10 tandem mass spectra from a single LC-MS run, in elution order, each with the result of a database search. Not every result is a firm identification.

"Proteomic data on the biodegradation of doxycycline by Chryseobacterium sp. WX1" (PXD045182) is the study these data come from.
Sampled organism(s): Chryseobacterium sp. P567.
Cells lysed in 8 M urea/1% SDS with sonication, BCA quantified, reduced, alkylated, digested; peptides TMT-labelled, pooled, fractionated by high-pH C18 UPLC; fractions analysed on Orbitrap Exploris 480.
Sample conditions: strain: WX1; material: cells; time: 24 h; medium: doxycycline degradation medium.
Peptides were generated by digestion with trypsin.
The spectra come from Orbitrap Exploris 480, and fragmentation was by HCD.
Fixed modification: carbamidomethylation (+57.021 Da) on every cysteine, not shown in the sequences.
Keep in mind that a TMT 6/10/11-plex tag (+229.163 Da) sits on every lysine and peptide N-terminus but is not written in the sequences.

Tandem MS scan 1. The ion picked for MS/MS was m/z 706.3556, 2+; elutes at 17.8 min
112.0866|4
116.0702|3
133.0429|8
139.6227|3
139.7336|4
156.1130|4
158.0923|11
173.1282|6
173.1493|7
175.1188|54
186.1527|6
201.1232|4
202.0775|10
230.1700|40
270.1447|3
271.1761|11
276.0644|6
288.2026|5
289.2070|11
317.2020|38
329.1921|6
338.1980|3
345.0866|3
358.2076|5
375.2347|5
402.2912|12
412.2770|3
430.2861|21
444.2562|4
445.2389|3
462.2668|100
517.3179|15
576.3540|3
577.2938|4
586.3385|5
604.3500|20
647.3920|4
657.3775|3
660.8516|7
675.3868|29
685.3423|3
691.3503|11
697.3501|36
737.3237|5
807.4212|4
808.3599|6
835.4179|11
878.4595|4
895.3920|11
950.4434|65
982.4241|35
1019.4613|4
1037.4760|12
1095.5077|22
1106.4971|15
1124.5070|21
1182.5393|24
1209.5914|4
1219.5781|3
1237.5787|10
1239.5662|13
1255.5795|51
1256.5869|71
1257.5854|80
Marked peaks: 112.0866 (immonium R-NH3) | 133.0429 (immonium C(cam)) | 158.0923 (y1-NH3) | 173.1282 (internal IS-CO) | 175.1188 (y1) | 201.1232 (internal IS) | 230.1700 (cleaved tag) | 271.1761 (y2-NH3) | 276.0644 (internal CD) | 288.2026 (y2) | 289.2070 (a1) | 317.2020 (b1) | 358.2076 (y3-NH3) | 375.2347 (y3) | 402.2912 (a2) | 412.2770 (b2-H2O) | 430.2861 (b2) | 444.2562 (y4-H2O) | 445.2389 (y4-NH3) | 462.2668 (y4) | 517.3179 (b3) | 576.3540 (a4) | 577.2938 (y5) | 586.3385 (b4-H2O) | 604.3500 (b4) | 647.3920 (a5) | 657.3775 (b5-H2O) | 675.3868 (b5) | 697.3501 (parent-H2O²⁺) | 737.3237 (y6) | 807.4212 (a6) | 808.3599 (y7) | 835.4179 (b6) | 895.3920 (y8) | 950.4434 (b7) | 982.4241 (y9) | 1019.4613 (b8-H2O) | 1037.4760 (b8) | 1095.5077 (y10) | 1106.4971 (b9-H2O) | 1124.5070 (b9) | 1219.5781 (b10-H2O)
Putative peptide: SISSACDSSLR
Probability: 99%

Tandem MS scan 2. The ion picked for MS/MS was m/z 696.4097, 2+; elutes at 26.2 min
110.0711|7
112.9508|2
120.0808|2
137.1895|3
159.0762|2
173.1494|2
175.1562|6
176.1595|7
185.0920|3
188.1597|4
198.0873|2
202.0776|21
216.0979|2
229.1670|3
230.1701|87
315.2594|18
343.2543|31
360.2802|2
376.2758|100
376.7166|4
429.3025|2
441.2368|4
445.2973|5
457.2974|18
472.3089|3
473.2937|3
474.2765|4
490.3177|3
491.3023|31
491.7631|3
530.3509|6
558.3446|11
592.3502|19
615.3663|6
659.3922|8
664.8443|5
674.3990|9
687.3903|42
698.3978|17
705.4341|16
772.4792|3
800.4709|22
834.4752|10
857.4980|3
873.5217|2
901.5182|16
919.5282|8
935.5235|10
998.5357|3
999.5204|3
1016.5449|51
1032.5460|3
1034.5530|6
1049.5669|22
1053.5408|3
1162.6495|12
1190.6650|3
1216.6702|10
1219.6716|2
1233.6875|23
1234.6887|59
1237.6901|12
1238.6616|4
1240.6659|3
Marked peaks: 198.0873 (internal NT-H2O) | 216.0979 (internal NT) | 230.1701 (cleaved tag) | 315.2594 (a1) | 343.2543 (b1) | 376.2758 (y1) | 429.3025 (a2) | 457.2974 (b2) | 473.2937 (y2-H2O) | 474.2765 (y2-NH3) | 491.3023 (y2) | 530.3509 (a3) | 558.3446 (b3) | 592.3502 (y3) | 659.3922 (a4) | 687.3903 (b4) | 705.4341 (y4) | 772.4792 (a5) | 800.4709 (b5) | 834.4752 (y5) | 873.5217 (a6) | 901.5182 (b6) | 935.5235 (y6) | 998.5357 (b7-H2O) | 999.5204 (b7-NH3) | 1016.5449 (b7) | 1032.5460 (y7-NH3) | 1049.5669 (y7)
Putative peptide: LNTELTN[+0.9840]K
Probability: 99%

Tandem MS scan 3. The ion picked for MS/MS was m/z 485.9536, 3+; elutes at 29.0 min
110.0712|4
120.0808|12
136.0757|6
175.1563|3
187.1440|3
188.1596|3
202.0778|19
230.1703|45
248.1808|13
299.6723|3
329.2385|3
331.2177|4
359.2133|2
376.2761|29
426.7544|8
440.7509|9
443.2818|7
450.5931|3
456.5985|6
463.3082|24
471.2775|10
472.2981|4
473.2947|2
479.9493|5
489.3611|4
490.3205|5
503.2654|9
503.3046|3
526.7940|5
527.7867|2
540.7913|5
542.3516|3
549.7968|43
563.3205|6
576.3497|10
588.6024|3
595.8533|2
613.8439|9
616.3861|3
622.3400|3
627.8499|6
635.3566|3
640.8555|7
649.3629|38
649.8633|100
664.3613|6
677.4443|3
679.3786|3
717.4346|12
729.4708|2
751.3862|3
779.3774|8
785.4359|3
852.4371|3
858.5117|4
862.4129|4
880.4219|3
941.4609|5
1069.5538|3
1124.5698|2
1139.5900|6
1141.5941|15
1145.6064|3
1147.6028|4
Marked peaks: 230.1703 (cleaved tag) | 299.6723 (y3²⁺) | 331.2177 (b1) | 376.2761 (y1) | 479.9493 (parent-H2O³⁺) | 503.3046 (b3) | 563.3205 (y8²⁺) | 616.3861 (b4) | 729.4708 (b5) | 858.5117 (b6)
Putative peptide: TATILEAEK with a sodium ion in place of a proton (+21.982 Da); the site is not settled
Probability: 35%

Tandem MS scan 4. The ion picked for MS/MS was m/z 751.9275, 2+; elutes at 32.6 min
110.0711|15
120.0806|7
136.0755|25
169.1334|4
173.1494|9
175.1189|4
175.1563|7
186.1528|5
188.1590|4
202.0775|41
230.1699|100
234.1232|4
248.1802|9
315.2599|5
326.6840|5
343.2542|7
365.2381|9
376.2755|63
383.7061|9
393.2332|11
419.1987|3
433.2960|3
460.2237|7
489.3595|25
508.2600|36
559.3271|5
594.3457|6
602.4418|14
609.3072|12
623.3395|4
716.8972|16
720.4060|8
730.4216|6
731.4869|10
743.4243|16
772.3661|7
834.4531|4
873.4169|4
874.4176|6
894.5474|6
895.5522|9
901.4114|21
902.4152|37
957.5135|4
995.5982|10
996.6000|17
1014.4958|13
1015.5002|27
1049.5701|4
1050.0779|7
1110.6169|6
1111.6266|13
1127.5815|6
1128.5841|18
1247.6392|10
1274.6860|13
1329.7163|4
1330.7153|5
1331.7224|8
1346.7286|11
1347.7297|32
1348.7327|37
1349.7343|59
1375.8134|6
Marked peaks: 136.0755 (immonium Y) | 230.1699 (cleaved tag) | 365.2381 (a1) | 376.2755 (y1) | 393.2332 (b1) | 489.3595 (y2) | 508.2600 (b2) | 602.4418 (y3) | 609.3072 (b3) | 731.4869 (y4) | 772.3661 (b4) | 873.4169 (a5) | 894.5474 (y5) | 901.4114 (b5) | 995.5982 (y6) | 1014.4958 (b6) | 1110.6169 (y7) | 1127.5815 (b7)
Putative peptide: YDTYEIIK
Probability: 99%

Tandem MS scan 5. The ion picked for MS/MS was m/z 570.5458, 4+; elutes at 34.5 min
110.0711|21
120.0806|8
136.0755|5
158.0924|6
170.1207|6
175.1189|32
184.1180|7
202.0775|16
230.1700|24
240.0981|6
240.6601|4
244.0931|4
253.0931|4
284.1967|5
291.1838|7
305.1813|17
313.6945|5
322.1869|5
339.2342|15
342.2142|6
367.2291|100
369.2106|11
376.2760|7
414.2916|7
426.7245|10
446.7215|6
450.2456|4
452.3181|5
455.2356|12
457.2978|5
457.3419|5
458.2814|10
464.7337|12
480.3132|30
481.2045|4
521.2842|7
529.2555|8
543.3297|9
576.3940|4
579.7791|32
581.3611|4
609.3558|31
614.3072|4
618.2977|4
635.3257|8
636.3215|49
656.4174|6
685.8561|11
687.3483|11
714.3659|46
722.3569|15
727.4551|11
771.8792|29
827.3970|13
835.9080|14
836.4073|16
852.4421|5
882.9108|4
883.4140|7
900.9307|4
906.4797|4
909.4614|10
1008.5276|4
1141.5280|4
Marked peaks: 110.0711 (immonium H) | 120.0806 (immonium F) | 158.0924 (y1-NH3) | 175.1189 (y1) | 184.1180 (b1²⁺) | 230.1700 (cleaved tag) | 240.6601 (b2²⁺) | 244.0931 (internal QD) | 305.1813 (b3²⁺) | 322.1869 (y2) | 339.2342 (a1) | 367.2291 (b1) | 369.2106 (b4²⁺) | 426.7245 (b5²⁺) | 446.7215 (b6-NH3²⁺) | 450.2456 (y3) | 452.3181 (a2) | 455.2356 (b6²⁺) | 480.3132 (b2) | 521.2842 (y4) | 529.2555 (y9²⁺) | 579.7791 (y10²⁺) | 581.3611 (a3) | 609.3558 (b3) | 618.2977 (y5-NH3) | 635.3257 (y5) | 636.3215 (y11²⁺) | 685.8561 (y12²⁺) | 687.3483 (b10²⁺) | 714.3659 (y13²⁺) | 722.3569 (y6) | 771.8792 (y14²⁺) | 827.3970 (y15-NH3²⁺) | 835.9080 (y15²⁺) | 836.4073 (y15²⁺ M+1) | 852.4421 (b5) | 906.4797 (y8) | 909.4614 (b6) | 1008.5276 (b7) | 1141.5280 (y10-NH3)
Putative peptide: HIEQDGVITEALSNAQFR and a sodium ion in place of a proton (+21.982 Da), position not fixed by the fragments
Probability: 90%

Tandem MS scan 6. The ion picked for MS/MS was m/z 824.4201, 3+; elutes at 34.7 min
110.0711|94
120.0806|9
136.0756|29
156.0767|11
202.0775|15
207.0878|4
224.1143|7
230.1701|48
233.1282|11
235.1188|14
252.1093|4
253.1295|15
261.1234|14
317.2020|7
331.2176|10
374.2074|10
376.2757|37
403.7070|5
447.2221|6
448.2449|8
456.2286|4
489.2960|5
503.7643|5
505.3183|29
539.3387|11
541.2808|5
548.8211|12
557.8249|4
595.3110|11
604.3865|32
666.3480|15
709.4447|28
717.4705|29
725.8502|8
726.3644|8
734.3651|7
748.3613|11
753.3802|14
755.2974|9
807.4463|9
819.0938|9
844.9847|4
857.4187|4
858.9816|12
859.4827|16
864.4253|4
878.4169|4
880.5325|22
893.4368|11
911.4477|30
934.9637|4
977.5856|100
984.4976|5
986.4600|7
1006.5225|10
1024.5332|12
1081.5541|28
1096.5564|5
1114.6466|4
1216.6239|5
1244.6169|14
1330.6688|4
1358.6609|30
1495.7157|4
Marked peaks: 110.0711 (immonium H) | 120.0806 (immonium F) | 156.0767 (y1) | 230.1701 (cleaved tag) | 235.1188 (y2-H2O) | 253.1295 (y2) | 331.2176 (b1) | 755.2974 (y6) | 857.4187 (b6) | 858.9816 (b11²⁺) | 859.4827 (b11²⁺ M+1) | 986.4600 (b7)
Putative peptide: TPNEGEEFLLKPMNCPH
Probability: 90%

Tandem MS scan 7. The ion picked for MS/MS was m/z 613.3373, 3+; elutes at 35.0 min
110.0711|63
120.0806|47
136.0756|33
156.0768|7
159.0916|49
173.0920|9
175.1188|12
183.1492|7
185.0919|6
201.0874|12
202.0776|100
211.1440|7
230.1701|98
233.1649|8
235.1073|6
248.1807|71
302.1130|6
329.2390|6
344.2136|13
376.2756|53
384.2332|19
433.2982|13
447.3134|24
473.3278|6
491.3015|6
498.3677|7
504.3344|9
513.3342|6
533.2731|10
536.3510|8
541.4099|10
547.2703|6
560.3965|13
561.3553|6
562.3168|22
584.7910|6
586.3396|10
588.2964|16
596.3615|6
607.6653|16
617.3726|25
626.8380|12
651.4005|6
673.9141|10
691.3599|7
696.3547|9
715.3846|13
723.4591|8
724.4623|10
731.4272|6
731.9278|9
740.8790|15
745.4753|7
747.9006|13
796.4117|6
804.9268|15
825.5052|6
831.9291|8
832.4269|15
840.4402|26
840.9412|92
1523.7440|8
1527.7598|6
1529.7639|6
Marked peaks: 230.1701 (cleaved tag) | 344.2136 (b1) | 376.2756 (y1) | 447.3134 (y2) | 561.3553 (y3) | 562.3168 (y8²⁺) | 586.3396 (b3) | 607.6653 (parent-NH3³⁺) | 626.8380 (y9²⁺) | 691.3599 (y10²⁺) | 715.3846 (b4) | 745.4753 (y5) | 747.9006 (y11²⁺)
Putative peptide: NLEEVQEAINAK, carrying a sodium ion in place of a proton (+21.982 Da) at an undetermined site
Probability: 90%

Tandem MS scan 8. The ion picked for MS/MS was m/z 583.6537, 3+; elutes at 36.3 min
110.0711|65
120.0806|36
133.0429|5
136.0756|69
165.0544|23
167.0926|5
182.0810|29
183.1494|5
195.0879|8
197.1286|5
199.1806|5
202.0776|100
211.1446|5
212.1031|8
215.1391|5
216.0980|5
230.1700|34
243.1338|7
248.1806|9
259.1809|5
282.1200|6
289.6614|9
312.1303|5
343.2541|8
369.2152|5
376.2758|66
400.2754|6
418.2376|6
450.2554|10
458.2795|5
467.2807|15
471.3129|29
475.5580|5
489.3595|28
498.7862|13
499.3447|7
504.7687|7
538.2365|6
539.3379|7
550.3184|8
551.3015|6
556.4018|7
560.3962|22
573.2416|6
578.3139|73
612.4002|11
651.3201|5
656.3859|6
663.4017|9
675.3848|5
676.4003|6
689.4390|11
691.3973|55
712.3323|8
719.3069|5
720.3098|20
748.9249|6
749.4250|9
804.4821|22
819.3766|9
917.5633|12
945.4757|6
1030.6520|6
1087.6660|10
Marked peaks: 110.0711 (immonium H) | 136.0756 (immonium Y) | 182.0810 (y1) | 230.1700 (cleaved tag) | 282.1200 (internal GHS) | 450.2554 (b2) | 550.3184 (a3) | 578.3139 (b3) | 656.3859 (b10²⁺) | 663.4017 (a4) | 691.3973 (b4) | 719.3069 (y7) | 748.9249 (b12²⁺) | 749.4250 (b12²⁺ M+1) | 804.4821 (b5) | 917.5633 (b6) | 945.4757 (y9) | 1030.6520 (b7) | 1087.6660 (b8)
Putative peptide: GYQIIILGHSQGAY
Probability: 99%

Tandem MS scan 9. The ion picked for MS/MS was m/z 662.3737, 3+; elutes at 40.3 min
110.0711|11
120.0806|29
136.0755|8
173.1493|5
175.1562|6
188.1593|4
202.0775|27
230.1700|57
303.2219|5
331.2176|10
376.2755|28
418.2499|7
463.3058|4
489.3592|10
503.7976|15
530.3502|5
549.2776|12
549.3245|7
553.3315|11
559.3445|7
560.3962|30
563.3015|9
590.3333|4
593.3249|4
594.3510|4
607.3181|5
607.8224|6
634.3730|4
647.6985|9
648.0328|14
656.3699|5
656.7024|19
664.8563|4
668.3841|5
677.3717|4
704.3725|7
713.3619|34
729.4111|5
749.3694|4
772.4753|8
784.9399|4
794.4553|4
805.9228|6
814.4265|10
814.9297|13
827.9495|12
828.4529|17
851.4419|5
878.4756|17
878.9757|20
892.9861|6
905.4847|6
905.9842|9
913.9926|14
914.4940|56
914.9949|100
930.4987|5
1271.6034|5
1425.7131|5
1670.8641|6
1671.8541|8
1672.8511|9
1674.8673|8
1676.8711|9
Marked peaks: 120.0806 (immonium F) | 230.1700 (cleaved tag) | 303.2219 (a1) | 331.2176 (b1) | 376.2755 (y1) | 418.2499 (b2) | 489.3592 (y2) | 560.3962 (y3) | 590.3333 (b4) | 656.3699 (parent-H2O³⁺) | 656.7024 (parent-NH3³⁺) | 704.3725 (b5) | 794.4553 (y5) | 827.9495 (y13²⁺) | 828.4529 (y13²⁺ M+1) | 851.4419 (b6) | 1425.7131 (b11)
Putative peptide: TSATNFLLNPDALK plus a sodium ion in place of a proton (+21.982 Da), site not determined
Probability: 90%

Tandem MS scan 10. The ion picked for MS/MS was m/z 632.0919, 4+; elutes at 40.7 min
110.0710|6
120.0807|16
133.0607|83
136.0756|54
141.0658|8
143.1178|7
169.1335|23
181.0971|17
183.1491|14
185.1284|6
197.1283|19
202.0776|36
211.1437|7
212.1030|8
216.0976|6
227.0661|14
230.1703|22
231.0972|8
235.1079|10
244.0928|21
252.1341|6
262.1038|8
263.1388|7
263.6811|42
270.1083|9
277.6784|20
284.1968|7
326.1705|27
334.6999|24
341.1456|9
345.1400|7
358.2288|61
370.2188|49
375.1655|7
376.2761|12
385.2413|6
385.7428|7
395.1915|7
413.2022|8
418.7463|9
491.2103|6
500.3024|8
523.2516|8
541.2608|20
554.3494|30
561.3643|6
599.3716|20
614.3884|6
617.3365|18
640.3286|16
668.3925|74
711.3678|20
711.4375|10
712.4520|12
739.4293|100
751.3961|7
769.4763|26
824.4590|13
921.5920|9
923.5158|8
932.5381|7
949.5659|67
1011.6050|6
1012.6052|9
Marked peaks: 133.0607 (y1) | 136.0756 (immonium Y) | 169.1335 (internal PV-CO) | 183.1491 (internal PL-CO) | 185.1284 (internal AI) | 197.1283 (internal PV) | 211.1437 (internal PL) | 216.0976 (internal SQ) | 230.1703 (cleaved tag) | 231.0972 (internal TE) | 235.1079 (internal YA) | 244.0928 (y2-H2O) | 262.1038 (y2) | 263.1388 (internal VY) | 284.1968 (internal VAI) | 326.1705 (internal PVE) | 345.1400 (y3-H2O) | 358.2288 (b1) | 413.2022 (internal PVES) | 491.2103 (y5) | 541.2608 (internal PVESQ) | 554.3494 (b3) | 640.3286 (internal PVESQV) | 668.3925 (b4) | 711.4375 (a5) | 739.4293 (b5) | 932.5381 (b7-NH3) | 949.5659 (b7)
Putative peptide: QPVNAPLPVESQVAIVYAGTEN
Probability: 90%